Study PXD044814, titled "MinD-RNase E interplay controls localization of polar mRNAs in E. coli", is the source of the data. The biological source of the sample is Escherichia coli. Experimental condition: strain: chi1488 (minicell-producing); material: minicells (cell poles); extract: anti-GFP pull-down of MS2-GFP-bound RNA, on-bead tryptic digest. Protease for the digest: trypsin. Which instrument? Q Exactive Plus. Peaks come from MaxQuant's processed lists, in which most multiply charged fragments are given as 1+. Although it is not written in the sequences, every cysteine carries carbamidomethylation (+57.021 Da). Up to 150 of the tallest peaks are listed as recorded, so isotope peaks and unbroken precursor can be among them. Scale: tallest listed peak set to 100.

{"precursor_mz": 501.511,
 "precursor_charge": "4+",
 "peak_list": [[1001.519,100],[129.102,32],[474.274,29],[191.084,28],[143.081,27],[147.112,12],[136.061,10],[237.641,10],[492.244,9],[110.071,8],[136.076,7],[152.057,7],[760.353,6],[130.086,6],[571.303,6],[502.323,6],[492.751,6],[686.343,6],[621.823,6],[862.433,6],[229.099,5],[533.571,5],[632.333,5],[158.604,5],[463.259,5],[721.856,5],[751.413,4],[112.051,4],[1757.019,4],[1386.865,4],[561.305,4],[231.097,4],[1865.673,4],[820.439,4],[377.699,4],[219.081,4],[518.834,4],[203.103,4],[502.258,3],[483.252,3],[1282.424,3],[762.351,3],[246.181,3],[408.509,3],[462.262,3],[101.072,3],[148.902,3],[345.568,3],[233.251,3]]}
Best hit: SMVMRTKHAVTEASPMVK (fairly high, 90%)
Modifications: none; Chemical formula: C84H147N25O25S3; Source protein: Small ribosomal subunit protein bS6 (rpsF, P0A4D1); Residues: 87-104
Peak assignments: {"147.11": "y(1)", "246.18": "y(2)", "474.27": "y(4)", "237.64": "y(4) 2+", "561.31": "y(5)", "862.43": "y(8)", "219.08": "b(2)", "571.30": "b(10) 2+", "621.82": "b(11) 2+", "686.34": "b(12) 2+", "721.86": "b(13) 2+", "129.10": "y(1)-H2O", "130.09": "y(1)-NH3", "191.08": "a(2)", "110.07": "immonium H"}